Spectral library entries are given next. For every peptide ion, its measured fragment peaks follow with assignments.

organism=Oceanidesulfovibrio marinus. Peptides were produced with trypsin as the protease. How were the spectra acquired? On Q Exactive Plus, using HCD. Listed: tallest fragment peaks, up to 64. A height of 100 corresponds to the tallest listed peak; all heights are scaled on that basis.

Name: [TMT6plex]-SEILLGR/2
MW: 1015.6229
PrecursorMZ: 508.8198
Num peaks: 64
102.055 12 immonium E
110.072 30
112.087 17 immonium R-NH3
115.087 9
116.071 12
120.081 50
136.076 15
141.102 7
158.092 39 y1-NH3
169.097 17
172.108 8
173.128 8
175.119 100 y1
201.123 9
213.087 17
215.102 8
215.114 35 y2-NH3
221.041 22
230.170 91 intact tag
232.141 11 y2
248.181 19
289.206 8 a1
317.202 10 b1
328.197 20 y3-NH3
344.213 13
345.197 44
345.222 9 y3
376.213 10
376.275 57
384.246 12
384.726 16
386.653 8
401.234 10
411.224 8
412.227 9
418.249 9 a2
433.296 32
446.244 35 b2
473.328 13
477.280 14
480.264 21
489.359 25
493.812 7
499.814 21 parent-H2O^2
531.333 11 a3
548.322 20
559.328 55 b3
571.391 29 y5
586.337 30
590.407 17
625.857 10
672.413 87 b4
685.409 13
691.363 9
700.434 17 y6
723.457 9
740.906 11
768.444 24
785.497 27 b5
787.468 20
842.525 15 b6
858.506 36
859.504 47
860.507 49
Estimated probability: 98%

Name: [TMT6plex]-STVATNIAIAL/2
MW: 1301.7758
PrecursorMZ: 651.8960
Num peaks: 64
120.081 8
132.102 5 y1
136.076 22
149.045 4
157.133 14
167.055 7
175.119 7
185.128 22 y2-H2O
198.087 8
199.107 4
200.139 4
203.139 16 y2
212.103 8
216.098 9
225.043 6
227.102 9
230.170 16 intact tag
239.095 9
248.180 17
285.009 5
294.681 6
299.061 4
336.199 26
341.017 4
343.253 5
345.204 11
355.069 9
359.028 31
373.208 5 internal-TVAT
373.711 6
376.275 15
393.221 43
402.226 27
408.728 6
427.253 4
429.089 4
433.297 9
436.257 8
444.770 7
447.312 9
450.255 6
458.768 49
485.774 5
494.287 14
517.318 11 b3
588.355 23 b4
632.326 18
671.392 5 b5-H2O
684.423 9
689.402 11 b5
705.889 4
745.410 9
785.435 5 b6-H2O
787.418 4
799.409 15
802.445 4
803.445 100 b6
863.404 6
864.410 6
916.529 15 b7
956.507 5
957.510 6
958.509 7
987.567 34 b8
Estimated probability: 99%

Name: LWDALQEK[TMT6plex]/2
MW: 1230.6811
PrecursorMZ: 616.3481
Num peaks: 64
110.072 14
120.081 5
132.081 9
136.075 8
141.102 70
156.076 10
157.133 3 internal-AL-CO
159.091 28 immonium W
175.119 25
176.159 4
185.128 5 internal-AL
187.072 6 internal-DA
187.086 21
213.098 9
229.166 5
230.170 44 intact tag
242.149 5 internal-LQ
248.180 16
255.148 3
272.123 3
272.175 46 a2
285.086 7
298.139 4
300.154 17 internal-DAL
300.170 38 b2
302.113 22 internal-WD
328.127 3
343.253 4
356.124 6
373.150 28 internal-WDA
376.275 72 y1
413.239 8
415.197 60 b3
433.737 10
441.211 6
447.312 3
458.238 7 a4
462.245 14
486.234 27 b4
487.307 6 y2-H2O
490.260 4
504.314 3
505.318 71 y2
529.352 3
554.296 4
571.322 4 a5
584.866 27
599.321 5 b5
623.874 9
633.376 100 y3
660.358 9
740.454 4
746.459 42 y4
771.438 8
817.497 30 y5
845.440 4
891.426 3
914.507 4 y6-H2O
915.499 5 y6-NH3
920.470 3
932.524 57 y6
1072.575 5
1073.561 5
1075.554 7
Estimated probability: 99%

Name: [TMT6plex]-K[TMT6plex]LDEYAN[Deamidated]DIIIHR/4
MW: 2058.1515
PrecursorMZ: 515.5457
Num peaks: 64
110.071 5 immonium H
136.076 15 immonium Y
156.592 4 y2^2
157.108 1 y1-H2O
158.092 2 y1-NH3
175.119 26 y1
185.056 3
187.071 2 internal-AN[Deamidated]
199.180 9 internal-II-CO
201.123 3 internal-LD-CO
203.066 2 internal-N[Deamidated]D-CO
213.134 6 y3^2
220.759 3
227.175 3 internal-II
229.117 1 internal-LD
230.170 3 intact tag
231.061 6 internal-N[Deamidated]D
251.150 3 internal-IH
252.144 2
269.676 7 y4^2
277.140 1
294.167 2 y2-H2O
295.150 5 y2-NH3
302.098 3 internal-AN[Deamidated]D
312.177 25 y2
326.218 4 y5^2
350.758 2 b2^2
376.275 2
402.254 2
407.771 1
408.238 1 y3-NH3
408.272 26 b3^2
425.261 63 y3
441.246 2 y7^2
458.797 5
472.292 2
472.794 35 b4^2
493.937 1
494.270 2
521.317 2 y4-NH3
538.345 42 y4
540.326 8
548.329 1
553.826 2
554.325 31 b5^2
575.847 4
589.344 2
589.844 23 b6^2
598.852 2
647.358 13 b7^2
651.429 9 y5
668.876 2
690.873 1
695.867 5 b8-H2O^2
704.370 6
704.871 100 b8^2
747.413 3
761.413 14 b9^2
766.455 3 y6
817.954 3 b10^2
881.482 5 y7
1251.610 1
1253.615 1
1408.735 1 b8
Estimated probability: 99%